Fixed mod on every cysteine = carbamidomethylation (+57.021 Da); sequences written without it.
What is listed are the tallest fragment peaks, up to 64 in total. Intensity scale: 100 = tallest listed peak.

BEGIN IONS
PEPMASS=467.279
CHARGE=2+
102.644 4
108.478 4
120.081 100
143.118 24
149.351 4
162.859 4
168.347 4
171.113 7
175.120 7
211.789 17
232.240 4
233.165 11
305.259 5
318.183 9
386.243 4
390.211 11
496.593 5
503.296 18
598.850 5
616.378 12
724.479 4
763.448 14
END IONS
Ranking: {"GLFLLSQR": "99%"}
Modified residues: none
Formula: C43H72N12O11
From protein: SDR family oxidoreductase (H16_A1531, Q0KBF8)
Protein's organism: Cupriavidus necator
Precursor neutral mass: 932.543 Da
Order not shown by the fragments: G1-L2, S6-Q7
Labelled peaks: 175.120 = y1, 390.211 = y3, 503.296 = y4, 616.378 = y5, 763.448 = y6, 171.113 = b2, 318.183 = b3, 143.118 = a2, 120.081 = Imm-F

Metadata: The analysed material came from Cupriavidus necator H16. Biotinylated promoter DNA on streptavidin magnetic beads pulled down proteins from French-press lysates. Eluates were separated by SDS-PAGE, then in-gel reduced, alkylated and trypsin-digested, and desalted on C18 StageTips. Analysis used a 50 cm C18 nanoLC column on a Q Exactive HF, DDA top10 HCD. Recorded for this sample: strain: Re2058/pCB113 (derived from H16); material: promoter pull-down eluate from crude protein extract; medium: mineral salts medium with canola oil and urea; treatment: promoter DNA pull-down. Peptides were produced with trypsin as the protease. The instrument used was Q Exactive HF. These are deconvoluted peaks, so an ion of higher charge, the precursor included, can appear at its 1+ m/z.